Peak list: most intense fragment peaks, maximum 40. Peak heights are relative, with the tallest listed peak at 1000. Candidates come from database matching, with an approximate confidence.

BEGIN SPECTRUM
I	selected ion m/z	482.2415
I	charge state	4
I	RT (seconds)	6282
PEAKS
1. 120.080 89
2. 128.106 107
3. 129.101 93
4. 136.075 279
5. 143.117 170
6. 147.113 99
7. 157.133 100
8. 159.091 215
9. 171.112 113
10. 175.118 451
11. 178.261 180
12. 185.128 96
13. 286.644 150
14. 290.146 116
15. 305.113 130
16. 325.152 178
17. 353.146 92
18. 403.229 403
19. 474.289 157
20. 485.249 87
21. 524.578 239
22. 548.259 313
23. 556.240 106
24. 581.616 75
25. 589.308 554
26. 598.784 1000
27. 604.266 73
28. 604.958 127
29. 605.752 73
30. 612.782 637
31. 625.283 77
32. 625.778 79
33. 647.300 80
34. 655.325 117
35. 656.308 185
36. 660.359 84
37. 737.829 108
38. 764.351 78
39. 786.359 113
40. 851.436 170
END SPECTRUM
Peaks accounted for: 136.08 [immonium Y], 157.13 [a2], 159.09 [immonium W], 175.12 [y1], 185.13 [b2], 286.64 [y4-NH3(2+)], 290.15 [y2], 403.23 [y3], 589.31 [y4], 647.30 [y11-H2O(2+)], 656.31 [y11(2+)], 737.83 [y12(2+)], 786.36 [y13(2+)]
Candidate sequences:
* IAVAPYGGTLNELWLDR with a calcium ion in place of two protons (+37.947 Da) (unlocalised) (prob. 0.90)

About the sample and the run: Recorded for this sample: organism: Saccharomyces cerevisiae. Digest: trypsin. Fragmentation method: HCD.